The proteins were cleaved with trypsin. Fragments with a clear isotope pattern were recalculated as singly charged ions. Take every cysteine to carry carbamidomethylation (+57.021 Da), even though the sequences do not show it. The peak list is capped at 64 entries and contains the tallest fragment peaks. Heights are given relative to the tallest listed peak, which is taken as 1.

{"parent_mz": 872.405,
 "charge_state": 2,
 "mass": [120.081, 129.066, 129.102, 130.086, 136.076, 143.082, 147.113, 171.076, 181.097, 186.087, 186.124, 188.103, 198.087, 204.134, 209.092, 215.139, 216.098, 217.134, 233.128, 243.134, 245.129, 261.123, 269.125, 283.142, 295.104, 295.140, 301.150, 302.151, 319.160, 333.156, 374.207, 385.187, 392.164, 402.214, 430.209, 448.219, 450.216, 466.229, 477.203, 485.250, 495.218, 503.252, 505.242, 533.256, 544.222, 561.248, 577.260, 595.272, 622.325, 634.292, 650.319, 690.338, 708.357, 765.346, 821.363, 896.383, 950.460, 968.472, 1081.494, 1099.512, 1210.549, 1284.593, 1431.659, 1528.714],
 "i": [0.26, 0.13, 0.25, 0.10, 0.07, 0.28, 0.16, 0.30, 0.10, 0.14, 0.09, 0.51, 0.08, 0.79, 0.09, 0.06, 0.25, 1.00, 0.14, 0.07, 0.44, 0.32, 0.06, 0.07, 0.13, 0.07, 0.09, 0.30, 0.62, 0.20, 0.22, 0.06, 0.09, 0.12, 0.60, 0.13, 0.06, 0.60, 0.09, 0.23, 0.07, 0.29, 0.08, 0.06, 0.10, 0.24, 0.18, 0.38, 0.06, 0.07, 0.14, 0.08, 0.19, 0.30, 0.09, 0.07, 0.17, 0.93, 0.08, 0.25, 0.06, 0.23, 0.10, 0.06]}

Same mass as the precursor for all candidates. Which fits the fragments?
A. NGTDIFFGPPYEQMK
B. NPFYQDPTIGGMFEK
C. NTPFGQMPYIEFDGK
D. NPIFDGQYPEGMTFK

NTPFGQMPYIEFDGK, listed as C. The number of matched b and y ions is 1 for A, 1 for B, 12 for C and 1 for D.

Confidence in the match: very high, 99%
Ion assignments: 120.081 -> Imm-F, 129.102 -> y1-H2O, 130.086 -> y1-NH3, 136.076 -> Imm-Y, 147.113 -> y1, 186.087 -> GQ internal, 186.124 -> y2-H2O, 188.103 -> a2, 198.087 -> b2-H2O, 204.134 -> y2, 215.139 -> IE-CO internal, 216.098 -> b2, 217.134 -> PF-CO internal, 233.128 -> PY-CO internal, 243.134 -> IE internal, 245.129 -> PF internal, 261.123 -> PY internal, 295.140 -> b3-H2O, 301.150 -> y3-H2O, 302.151 -> PFG internal, 319.160 -> y3, 333.156 -> FGQ internal, 374.207 -> PYI internal, 392.164 -> MPY internal, 430.209 -> PFGQ internal, 448.219 -> y4-H2O, 466.229 -> y4, 503.252 -> PYIE internal, 561.248 -> PFGQM internal, 577.260 -> y5-H2O, 595.272 -> y5, 634.292 -> y11-NH3 2+, 650.319 -> PYIEF internal, 708.357 -> y6, 765.346 -> PYIEFD internal, 950.460 -> y8-H2O, 968.472 -> y8, 1081.494 -> y9-H2O, 1099.512 -> y9, 1210.549 -> y10-NH3, 1284.593 -> y11, 1431.659 -> y12, 1528.714 -> y13